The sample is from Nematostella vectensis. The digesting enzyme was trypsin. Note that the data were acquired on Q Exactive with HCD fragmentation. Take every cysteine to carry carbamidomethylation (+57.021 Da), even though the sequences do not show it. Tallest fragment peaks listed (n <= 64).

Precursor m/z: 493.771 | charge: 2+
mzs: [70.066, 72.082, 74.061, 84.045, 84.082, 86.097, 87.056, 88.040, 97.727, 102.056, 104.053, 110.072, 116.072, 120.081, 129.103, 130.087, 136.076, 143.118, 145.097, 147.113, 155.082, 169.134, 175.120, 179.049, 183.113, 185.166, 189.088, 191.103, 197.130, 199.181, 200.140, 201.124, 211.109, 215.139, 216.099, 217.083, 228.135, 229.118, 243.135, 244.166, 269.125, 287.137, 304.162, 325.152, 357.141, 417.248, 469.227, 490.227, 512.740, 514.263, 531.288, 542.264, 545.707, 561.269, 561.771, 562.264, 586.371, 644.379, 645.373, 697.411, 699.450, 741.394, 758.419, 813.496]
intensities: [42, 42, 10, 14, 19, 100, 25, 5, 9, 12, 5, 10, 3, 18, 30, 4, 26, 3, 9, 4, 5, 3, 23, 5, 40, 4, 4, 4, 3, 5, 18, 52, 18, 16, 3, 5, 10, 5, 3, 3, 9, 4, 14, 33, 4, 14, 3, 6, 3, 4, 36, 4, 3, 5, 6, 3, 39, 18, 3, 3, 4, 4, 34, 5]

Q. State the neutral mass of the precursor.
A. M = (m/z − 1.00728) × 2 = 985.527 Da.

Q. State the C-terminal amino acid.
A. Arginine (R)

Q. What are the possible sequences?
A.
1. EVNLNLER (99%)

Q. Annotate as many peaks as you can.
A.
* 72.08 = immonium V
* 84.05 = immonium E-H2O
* 86.10 = immonium L/I
* 87.06 = immonium N
* 102.06 = a1
* 175.12 = y1
* 200.14 = int. NL-CO
* 201.12 = a2
* 211.11 = b2-H2O
* 215.14 = int. LE-CO
* 228.14 = int. NL
* 229.12 = b2
* 243.14 = int. LE
* 287.14 = y2-NH3
* 304.16 = y2
* 325.15 = b3-H2O
* 417.25 = y3
* 514.26 = y4-NH3
* 531.29 = y4
* 644.38 = y5
* 741.39 = y6-NH3
* 758.42 = y6

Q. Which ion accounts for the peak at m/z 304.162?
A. That's y2 at m/z 304.162, in other words the last 2 residues (ER), charge 1+.

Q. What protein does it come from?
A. Myosin motor domain-containing protein (NEMVEDRAFT_v1g60683, A7RUF8), residues 315 to 322.

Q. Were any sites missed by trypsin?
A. No.

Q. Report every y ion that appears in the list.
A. y1, y2, y3, y4, y5 and y6.